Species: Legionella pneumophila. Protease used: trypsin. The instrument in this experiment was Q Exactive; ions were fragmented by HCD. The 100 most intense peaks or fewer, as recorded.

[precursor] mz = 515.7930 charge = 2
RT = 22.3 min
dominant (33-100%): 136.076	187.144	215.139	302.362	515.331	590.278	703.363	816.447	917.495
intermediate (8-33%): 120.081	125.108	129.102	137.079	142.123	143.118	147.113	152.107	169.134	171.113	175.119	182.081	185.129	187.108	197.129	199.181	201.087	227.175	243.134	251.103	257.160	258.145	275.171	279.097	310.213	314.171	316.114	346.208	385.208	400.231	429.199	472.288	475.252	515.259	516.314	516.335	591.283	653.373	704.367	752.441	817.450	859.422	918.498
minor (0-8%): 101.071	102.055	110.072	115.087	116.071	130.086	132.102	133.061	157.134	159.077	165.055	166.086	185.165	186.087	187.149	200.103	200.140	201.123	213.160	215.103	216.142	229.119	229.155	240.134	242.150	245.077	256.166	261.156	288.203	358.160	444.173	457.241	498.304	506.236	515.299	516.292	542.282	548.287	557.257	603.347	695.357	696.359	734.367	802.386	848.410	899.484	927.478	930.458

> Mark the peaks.
147.113 -> y1, 275.171 -> y2, 346.208 -> y3, 475.252 -> y4, 590.278 -> y5, 703.363 -> y6, 816.447 -> y7, 917.495 -> y8, 215.139 -> b2, 129.102 -> y1-H2O, 130.086 -> y1-NH3, 257.160 -> y2-H2O, 258.145 -> y2-NH3, 457.241 -> y4-H2O, 899.484 -> y8-H2O, 197.129 -> b2-H2O, 310.213 -> b3-H2O, 187.144 -> a2, 199.181 -> internal II-CO, 200.103 -> internal AQ, 201.087 -> internal EA, 201.123 -> internal ID-CO, 227.175 -> internal II, 229.119 -> internal ID, 245.077 -> internal DE, 316.114 -> internal DEA, 358.160 -> internal IDE, 429.199 -> internal IDEA, 444.173 -> internal DEAQ, 101.071 -> Imm-Q, 102.055 -> Imm-E, 216.142 -> b2 isotope, 591.283 -> y5 isotope, 704.367 -> y6 isotope, 817.450 -> y7 isotope, 918.498 -> y8 isotope

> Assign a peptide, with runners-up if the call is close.
LTIIDEAQK - 99%

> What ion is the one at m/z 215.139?
Peak at m/z 215.139, assigned b2: the first 2 residues (LT), charge 1+.

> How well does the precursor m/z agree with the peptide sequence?
By calculation the m/z is 515.7926, which means an error of +0.8 ppm.

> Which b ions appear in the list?
b2.

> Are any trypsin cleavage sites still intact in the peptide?
Missed sites: 0.